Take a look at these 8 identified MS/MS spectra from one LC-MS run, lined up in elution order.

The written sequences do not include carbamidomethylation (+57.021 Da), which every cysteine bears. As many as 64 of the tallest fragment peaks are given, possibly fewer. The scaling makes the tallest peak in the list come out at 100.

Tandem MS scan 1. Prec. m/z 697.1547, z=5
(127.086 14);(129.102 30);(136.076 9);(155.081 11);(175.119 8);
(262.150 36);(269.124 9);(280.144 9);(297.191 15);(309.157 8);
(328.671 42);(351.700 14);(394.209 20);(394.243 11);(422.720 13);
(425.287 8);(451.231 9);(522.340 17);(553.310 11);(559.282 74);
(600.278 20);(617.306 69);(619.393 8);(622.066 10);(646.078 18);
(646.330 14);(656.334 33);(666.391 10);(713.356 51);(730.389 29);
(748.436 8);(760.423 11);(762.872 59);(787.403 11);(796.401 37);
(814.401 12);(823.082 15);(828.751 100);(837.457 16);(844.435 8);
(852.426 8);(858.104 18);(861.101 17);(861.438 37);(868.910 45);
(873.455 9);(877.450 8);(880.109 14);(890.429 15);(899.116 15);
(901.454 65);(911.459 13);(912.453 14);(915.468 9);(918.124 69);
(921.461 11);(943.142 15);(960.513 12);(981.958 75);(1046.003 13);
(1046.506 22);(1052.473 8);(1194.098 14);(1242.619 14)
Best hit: KIM(+15.99)NGGIGGGPPPAKKPEPDAREEQPTGPPAESR (confident, 99%)
Observed mass: 3480.737 Da
Peaks accounted for: 828.751: y23+++; 981.958: y18++; 559.282: y5; 918.124: y27+++; 617.306: b6; 901.454: b10; 762.872: y14++; 713.356: y7; 868.910: y16++; 328.671: y6++; 796.401: y22+++; 861.438: y24+++ isotope; 262.150: y2; 656.334: y6; 730.389: b7; 1046.506: y19++ isotope; 600.278: b6-NH3; 394.209: b8++; 861.101: y24+++; 522.340: int. PPAKK; 837.457: b10-CH4SO; 297.191: int. PAK; 899.116: y26+++; 1194.098: y22++; 127.086: int. GP-CO; 1242.619: y23++; 880.109: y25+++; 1046.003: y19++; 911.459: y9; 422.720: b9++; 814.401: y8; 394.243: int. PPAK; 155.081: int. GP; 553.310: b6-CH4SO; 787.403: b8; 760.423: b16++; 666.391: b7-CH4SO; 280.144: y5++; 269.124: int. GGGP; 873.455: a10; 451.231: b10++; 425.287: int. PAKK; 844.435: b9; 619.393: int. PPPAKK; 175.119: y1; 309.157: b6++

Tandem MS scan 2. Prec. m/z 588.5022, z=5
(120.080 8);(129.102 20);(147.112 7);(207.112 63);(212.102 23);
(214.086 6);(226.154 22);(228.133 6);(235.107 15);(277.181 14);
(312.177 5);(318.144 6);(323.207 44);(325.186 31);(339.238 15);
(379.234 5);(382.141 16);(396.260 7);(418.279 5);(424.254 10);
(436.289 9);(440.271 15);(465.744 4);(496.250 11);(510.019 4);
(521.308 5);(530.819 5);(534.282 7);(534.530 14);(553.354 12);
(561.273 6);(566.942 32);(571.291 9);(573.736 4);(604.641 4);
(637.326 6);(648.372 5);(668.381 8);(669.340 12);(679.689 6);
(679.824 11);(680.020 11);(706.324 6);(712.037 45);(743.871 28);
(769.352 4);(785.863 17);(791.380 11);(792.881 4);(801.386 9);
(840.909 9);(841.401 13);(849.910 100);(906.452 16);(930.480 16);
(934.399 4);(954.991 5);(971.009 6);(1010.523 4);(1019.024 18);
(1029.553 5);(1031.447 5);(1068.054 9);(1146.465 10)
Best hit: SFM(+15.99)PNLVPPKIPDGERVDFDDIHRK (confident, 99%)
Observed mass: 2937.475 Da
Peaks accounted for: 849.910: y14++; 207.112: a2; 712.037: y18+++; 323.207: int. PPK; 566.942: y14+++; 325.186: int. PNL; 743.871: y12++; 212.102: int. PN; 226.154: int. PK; 129.102: y1-H2O; 1019.024: y17++; 382.141: b3; 906.452: y15++; 930.480: y7; 339.238: int. PKI; 440.271: y3; 235.107: b2; 277.181: y4++; 841.401: y14-NH3++; 553.354: y4; 496.250: y12+++; 680.020: y17+++ isotope; 424.254: int. PNLV; 840.909: y14-H2O++; 436.289: int. PPKI; 801.386: y13++; 668.381: y5; 120.080: imm F; 147.112: y1; 679.689: y17+++; 706.324: b6; 318.144: b3-CH4SO; 228.133: int. NL; 648.372: int. PPKIPD; 521.308: int. PNLVP; 604.641: y15+++; 465.744: y7++

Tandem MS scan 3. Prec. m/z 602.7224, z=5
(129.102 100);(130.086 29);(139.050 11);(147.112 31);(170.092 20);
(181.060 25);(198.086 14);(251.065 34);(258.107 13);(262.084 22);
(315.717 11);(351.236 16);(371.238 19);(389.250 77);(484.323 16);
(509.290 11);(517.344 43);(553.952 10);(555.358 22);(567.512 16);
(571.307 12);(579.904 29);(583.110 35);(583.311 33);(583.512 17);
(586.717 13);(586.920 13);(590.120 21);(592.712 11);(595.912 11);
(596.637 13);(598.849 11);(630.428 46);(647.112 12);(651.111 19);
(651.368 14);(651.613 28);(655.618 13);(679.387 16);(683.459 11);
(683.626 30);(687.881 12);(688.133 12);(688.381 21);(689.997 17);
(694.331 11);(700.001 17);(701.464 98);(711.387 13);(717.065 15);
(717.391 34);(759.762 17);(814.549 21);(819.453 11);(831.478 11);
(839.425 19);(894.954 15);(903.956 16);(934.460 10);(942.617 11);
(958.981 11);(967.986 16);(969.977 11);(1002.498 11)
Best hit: NM(+15.99)EQTIKDLQHRLDEAEQIALKGGKK (fairly confident, 90%)
Observed mass: 3008.576 Da
Peaks accounted for: 129.102: y1-H2O; 701.464: y7; 389.250: y4; 630.428: y6; 517.344: y5; 147.112: y1; 130.086: y1-NH3; 262.084: b2; 814.549: y8; 371.238: y4-H2O; 689.997: b17+++; 759.762: y20+++; 351.236: y7++; 717.065: y19+++; 198.086: b2-CH4SO; 315.717: y6++; 942.617: y9; 969.977: b16++; 934.460: b15++

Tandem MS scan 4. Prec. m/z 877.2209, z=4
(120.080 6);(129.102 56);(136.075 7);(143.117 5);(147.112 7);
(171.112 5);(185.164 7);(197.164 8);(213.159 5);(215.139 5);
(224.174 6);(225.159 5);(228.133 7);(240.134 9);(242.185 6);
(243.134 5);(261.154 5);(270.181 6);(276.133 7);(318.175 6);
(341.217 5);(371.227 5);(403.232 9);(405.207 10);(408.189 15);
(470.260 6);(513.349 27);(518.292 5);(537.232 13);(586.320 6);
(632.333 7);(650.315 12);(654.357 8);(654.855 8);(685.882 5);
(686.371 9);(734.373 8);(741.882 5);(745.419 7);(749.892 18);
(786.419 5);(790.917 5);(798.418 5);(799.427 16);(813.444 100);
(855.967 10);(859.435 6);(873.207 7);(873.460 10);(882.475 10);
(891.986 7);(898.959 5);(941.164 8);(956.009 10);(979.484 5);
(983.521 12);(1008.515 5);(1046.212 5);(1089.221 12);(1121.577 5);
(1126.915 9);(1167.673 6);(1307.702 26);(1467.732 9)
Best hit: KLELSDNRVSGGLEVLAEKCPNLTHLNLSGNK (confident, 99%)
Observed mass: 3504.854 Da
Peaks accounted for: 129.102: y1-H2O; 1307.702: y12; 749.892: b14++; 799.427: b15++; 983.521: y9; 405.207: y4; 882.475: y8; 855.967: b16++; 956.009: b18++; 1467.732: y13; 686.371: b6; 654.855: y12++ isotope; 734.373: y13++; 654.357: y12++; 147.112: y1; 745.419: y7; 632.333: y6; 228.133: int. GGL; 318.175: y3; 224.174: b2-H2O; 242.185: b2; 371.227: b3; 341.217: int. LNL; 518.292: y5; 798.418: y14++; 790.917: b15-NH3++; 261.154: y2; 225.159: b2-NH3

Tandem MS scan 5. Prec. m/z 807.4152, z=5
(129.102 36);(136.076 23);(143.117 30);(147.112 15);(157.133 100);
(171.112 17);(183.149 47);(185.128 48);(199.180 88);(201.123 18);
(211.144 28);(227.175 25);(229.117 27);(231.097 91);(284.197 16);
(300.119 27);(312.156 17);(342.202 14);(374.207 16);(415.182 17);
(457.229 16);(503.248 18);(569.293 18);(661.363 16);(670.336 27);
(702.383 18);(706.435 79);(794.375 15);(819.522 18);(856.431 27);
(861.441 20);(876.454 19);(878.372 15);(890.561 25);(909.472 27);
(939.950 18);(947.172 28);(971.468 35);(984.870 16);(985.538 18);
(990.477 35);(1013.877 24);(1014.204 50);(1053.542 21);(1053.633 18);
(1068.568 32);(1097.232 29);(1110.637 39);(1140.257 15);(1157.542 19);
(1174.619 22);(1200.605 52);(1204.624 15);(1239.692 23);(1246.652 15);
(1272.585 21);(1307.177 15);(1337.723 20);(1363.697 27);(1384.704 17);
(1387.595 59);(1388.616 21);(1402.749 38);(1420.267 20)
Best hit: AIIDTTESYSLLIVDKVNRYDAGKYTIEAENQSGKK (fairly confident, 90%)
Observed mass: 4032.040 Da
Peaks accounted for: 157.133: a2; 1014.204: y27+++ isotope; 185.128: b2; 1402.749: b13-H2O; 129.102: y1-H2O; 990.477: y9; 1097.232: y29+++; 947.172: y25+++; 909.472: y24+++; 1363.697: y24++; 1013.877: y27+++; 136.076: imm Y; 861.441: y8; 1420.267: y25++; 661.363: y6; 984.870: y26+++; 1204.624: y11; 1307.177: y23++; 147.112: y1; 1140.257: y30+++; 342.202: int. IID

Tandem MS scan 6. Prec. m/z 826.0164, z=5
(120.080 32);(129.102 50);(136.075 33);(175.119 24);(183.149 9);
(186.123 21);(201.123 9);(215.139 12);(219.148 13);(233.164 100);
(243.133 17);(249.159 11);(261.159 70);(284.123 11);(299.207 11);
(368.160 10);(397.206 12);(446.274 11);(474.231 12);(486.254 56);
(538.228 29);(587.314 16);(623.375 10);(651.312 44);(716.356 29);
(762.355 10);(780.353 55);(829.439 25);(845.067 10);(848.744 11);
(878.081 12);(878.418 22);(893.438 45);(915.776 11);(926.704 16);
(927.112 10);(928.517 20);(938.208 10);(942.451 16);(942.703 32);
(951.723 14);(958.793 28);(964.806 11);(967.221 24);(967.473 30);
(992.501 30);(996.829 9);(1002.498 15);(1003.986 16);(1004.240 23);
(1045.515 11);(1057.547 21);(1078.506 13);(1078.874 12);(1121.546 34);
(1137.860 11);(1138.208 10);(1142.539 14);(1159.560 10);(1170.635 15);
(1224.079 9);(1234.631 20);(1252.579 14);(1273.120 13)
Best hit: IFVGGIKEDTEEHHLRDYFEQYGKIEVIEIM(+15.99)TDR (fairly confident, 90%)
Observed mass: 4125.046 Da
Peaks accounted for: 233.164: a2; 261.159: b2; 486.254: int. IKED; 780.353: y6; 893.438: y7; 651.312: y5; 1121.546: y9; 136.075: imm Y; 120.080: imm F; 992.501: y8; 716.356: y6-CH4SO; 538.228: y4; 829.439: y7-CH4SO; 175.119: y1; 1057.547: y9-CH4SO; 186.123: int. GK; 1234.631: y10; 243.133: int. IE; 587.314: y5-CH4SO; 1002.498: b25+++; 1170.635: y10-CH4SO; 474.231: y4-CH4SO; 215.139: int. IE-CO; 299.207: int. GIK; 1137.860: y27+++; 964.806: b24+++; 1045.515: b26+++; 848.744: b21+++

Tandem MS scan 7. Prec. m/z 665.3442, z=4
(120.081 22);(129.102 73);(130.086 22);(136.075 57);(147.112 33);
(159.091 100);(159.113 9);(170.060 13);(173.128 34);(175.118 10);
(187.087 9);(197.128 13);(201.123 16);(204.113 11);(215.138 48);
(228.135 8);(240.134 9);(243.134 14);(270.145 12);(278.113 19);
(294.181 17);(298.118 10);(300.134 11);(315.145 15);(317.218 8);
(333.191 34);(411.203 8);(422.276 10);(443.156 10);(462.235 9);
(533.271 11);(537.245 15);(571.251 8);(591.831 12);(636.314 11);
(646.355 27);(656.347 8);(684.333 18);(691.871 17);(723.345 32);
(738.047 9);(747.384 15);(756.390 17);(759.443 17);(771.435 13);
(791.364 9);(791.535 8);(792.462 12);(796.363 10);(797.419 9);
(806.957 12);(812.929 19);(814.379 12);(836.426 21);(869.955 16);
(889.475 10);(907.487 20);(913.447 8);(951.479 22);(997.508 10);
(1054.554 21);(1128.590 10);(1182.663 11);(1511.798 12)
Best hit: ELWQSIYNLEAEKFDLQEKFK (confident, 99%)
Observed mass: 2657.348 Da
Peaks accounted for: 159.091: imm W; 129.102: y1-H2O; 136.075: imm Y; 215.138: a2; 173.128: int. SI-CO; 147.112: y1; 130.086: y1-NH3; 120.081: imm F; 951.479: y15++; 1054.554: y8; 907.487: y7; 812.929: y13++; 278.113: int. YN; 294.181: y2; 691.871: y11++; 756.390: y12++; 869.955: y14++; 201.123: int. SI; 315.145: int. WQ; 747.384: y12-H2O++; 243.134: b2; 792.462: y6; 591.831: y9++; 533.271: int. QEKF; 1182.663: y9; 889.475: y7-H2O; 422.276: y3; 228.135: int. NL; 656.347: y10++; 411.203: b3-H2O
Another precursor seems to contribute: EGAEWQLVSSAISVTTCR, charge 3, m/z 665.33; its peaks: 175.118: y1; 537.245: y4; 636.314: y5; 723.345: y6; 836.426: y7

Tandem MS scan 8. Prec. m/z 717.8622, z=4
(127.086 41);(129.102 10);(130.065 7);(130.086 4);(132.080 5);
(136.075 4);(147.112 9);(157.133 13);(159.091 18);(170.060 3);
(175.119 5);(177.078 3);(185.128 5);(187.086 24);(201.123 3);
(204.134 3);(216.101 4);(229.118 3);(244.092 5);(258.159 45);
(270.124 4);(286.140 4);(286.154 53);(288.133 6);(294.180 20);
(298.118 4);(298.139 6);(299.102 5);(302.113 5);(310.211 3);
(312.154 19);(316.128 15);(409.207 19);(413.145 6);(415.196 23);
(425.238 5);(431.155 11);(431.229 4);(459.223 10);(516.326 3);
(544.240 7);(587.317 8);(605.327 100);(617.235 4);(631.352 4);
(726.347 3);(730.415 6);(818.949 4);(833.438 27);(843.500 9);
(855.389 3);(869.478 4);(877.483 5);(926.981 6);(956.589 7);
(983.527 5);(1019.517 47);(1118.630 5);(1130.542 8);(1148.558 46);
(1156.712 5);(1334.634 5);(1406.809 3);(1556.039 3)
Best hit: (+43.01)-RFVSTSDDKSLRVWEWDIPVDFK (fairly confident, 90%)
Observed mass: 2867.420 Da
Peaks accounted for: 605.327: y5; 286.154: int. VW; 1019.517: y8; 1148.558: y9; 258.159: int. VW-CO; 833.438: y7; 415.196: int. VWE; 294.180: y2; 312.154: int. PVD; 409.207: y3; 159.091: imm W; 316.128: int. WE; 431.155: int. EWD; 129.102: y1-H2O; 459.223: int. PVDF; 147.112: y1; 1130.542: y9-H2O; 587.317: y5-H2O; 544.240: int. EWDI; 288.133: int. WE-CO; 413.145: int. EWD-H2O; 1334.634: y10; 302.113: int. WD; 425.238: int. DIPV; 298.118: int. WE-H2O; 617.235: int. WEWD; 130.086: y1-NH3; 229.118: int. DI; 310.211: int. IPV; 201.123: int. SL

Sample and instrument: The sample is from Homo sapiens. Conditions of this sample: clinical group: histologically normal; time: fetal; material: heart; extract: basic reversed-phase peptide fractionation; method: basic reversed-phase fractionation, LTQ Orbitrap Elite; fraction: 26. Proteins were digested with trypsin. Fragmentation | HCD.